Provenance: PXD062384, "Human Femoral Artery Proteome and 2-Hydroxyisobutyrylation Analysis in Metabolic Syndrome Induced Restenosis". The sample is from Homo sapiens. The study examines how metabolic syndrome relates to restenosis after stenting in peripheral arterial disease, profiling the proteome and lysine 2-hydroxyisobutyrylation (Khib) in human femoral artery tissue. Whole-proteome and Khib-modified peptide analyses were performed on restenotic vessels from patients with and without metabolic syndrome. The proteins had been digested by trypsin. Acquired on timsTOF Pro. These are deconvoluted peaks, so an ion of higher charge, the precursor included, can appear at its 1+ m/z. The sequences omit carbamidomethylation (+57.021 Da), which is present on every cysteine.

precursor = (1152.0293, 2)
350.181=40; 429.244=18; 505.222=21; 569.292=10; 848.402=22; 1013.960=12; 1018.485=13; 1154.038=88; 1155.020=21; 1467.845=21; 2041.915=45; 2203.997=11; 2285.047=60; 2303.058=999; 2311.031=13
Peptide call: (+26.02)-VHSPSGALEECYVTEIDQDK 35%
Annotated peaks: 505.222 (y4); 848.402 (y7); 350.181 (b3); 2041.915 (b18); 2303.058 (precursor)